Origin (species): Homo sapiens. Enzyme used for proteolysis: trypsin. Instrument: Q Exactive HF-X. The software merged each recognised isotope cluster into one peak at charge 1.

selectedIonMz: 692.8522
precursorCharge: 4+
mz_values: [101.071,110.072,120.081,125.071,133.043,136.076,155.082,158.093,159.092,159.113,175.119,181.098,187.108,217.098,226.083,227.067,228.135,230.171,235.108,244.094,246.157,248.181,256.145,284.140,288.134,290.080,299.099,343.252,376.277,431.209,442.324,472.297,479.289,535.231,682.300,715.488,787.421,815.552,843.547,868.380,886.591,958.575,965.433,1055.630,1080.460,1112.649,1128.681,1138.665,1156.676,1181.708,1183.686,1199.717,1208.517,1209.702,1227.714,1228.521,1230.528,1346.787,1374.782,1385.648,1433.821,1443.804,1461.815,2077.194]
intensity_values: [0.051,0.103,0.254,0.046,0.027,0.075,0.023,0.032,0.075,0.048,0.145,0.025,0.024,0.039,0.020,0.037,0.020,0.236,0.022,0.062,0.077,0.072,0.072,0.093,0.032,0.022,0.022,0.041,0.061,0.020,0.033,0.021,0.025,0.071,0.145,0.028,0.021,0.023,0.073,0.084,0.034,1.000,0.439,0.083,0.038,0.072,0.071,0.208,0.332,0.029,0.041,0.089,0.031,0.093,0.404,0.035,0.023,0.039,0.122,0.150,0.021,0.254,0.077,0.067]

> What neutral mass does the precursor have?
Evaluating 4 × (m/z − 1.00728) gives 2767.380 Da.

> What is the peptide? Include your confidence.
(+229.16)-K(+229.16)GAQDPTAFSVQDPWFC(+57.02)EAR, secure, 99%

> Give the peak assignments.
Q immonium = 101.071, F immonium = 120.081, C(cam) immonium = 133.043, y(1)-17 = 158.093, W immonium = 159.092, internal-SV-28 = 159.113, y(1) = 175.119, internal-SV = 187.108, internal-FS-18 = 217.098, internal-VQ = 228.135, cleaved tag = 230.171, internal-FS = 235.108, internal-QD = 244.094, y(2) = 246.157, internal-PW-28 = 256.145, internal-PW = 284.140, internal-C(+57.02)E = 290.080, internal-PWF = 431.209, y(4) = 535.231, y(5) = 682.300, b(3) = 715.488, a(4) = 815.552, b(4) = 843.547, y(6) = 868.380, b(5) = 958.575, y(7) = 965.433, b(6) = 1055.630, y(8) = 1080.460, a(7) = 1128.681, b(7)-18 = 1138.665, b(7) = 1156.676, a(8) = 1199.717, y(9) = 1208.517, b(8)-18 = 1209.702, b(8) = 1227.714, a(9) = 1346.787, b(9) = 1374.782, a(10) = 1433.821, b(10)-18 = 1443.804, b(10) = 1461.815

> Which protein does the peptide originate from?
Lysine-rich nucleolar protein 1 (KNOP1, Q1ED39), residues 156 to 175.